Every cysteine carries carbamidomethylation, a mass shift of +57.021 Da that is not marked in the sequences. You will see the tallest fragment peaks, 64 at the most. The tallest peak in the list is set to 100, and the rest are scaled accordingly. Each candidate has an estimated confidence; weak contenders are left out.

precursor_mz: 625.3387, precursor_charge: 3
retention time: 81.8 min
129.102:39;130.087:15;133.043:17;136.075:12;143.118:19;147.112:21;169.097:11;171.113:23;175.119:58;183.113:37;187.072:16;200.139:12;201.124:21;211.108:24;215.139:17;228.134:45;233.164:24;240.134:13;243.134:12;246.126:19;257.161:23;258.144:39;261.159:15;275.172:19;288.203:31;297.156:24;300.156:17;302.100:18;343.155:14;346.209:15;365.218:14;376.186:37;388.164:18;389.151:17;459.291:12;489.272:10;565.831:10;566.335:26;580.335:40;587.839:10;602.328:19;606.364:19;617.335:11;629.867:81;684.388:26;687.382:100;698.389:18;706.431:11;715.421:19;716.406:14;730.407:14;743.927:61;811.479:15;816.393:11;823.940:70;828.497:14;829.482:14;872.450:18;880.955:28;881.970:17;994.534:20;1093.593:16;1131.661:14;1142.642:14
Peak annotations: 175.119 -> y1, 715.421 -> y6, 828.497 -> y7, 580.335 -> y10^2, 629.867 -> y11^2, 687.382 -> y12^2, 743.927 -> y13^2, 823.940 -> y14^2, 880.955 -> y15^2, 228.134 -> b2, 388.164 -> b3, 698.389 -> y6-17, 811.479 -> y7-17, 1142.642 -> y10-17, 872.450 -> y15-17^2, 211.108 -> b2-17, 200.139 -> a2, 389.151 -> int CLD, 133.043 -> C(cam) immonium
Peptide candidates: {"LNCLDVSMILAEAIRR": 0.99}
Molecular formula: C79H140N24O24S2
Calculated monoisotopic mass: 1872.9914 Da
Error: +1.5 ppm
Matched intensity: 44%
Bond coverage: 9 of 15
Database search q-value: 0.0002
Species: Dreissena polymorpha
Neutral mass: 1872.994 Da

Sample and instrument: Origin (species): Dreissena polymorpha. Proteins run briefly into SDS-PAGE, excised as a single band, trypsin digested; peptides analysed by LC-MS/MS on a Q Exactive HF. Enzyme used for proteolysis: trypsin.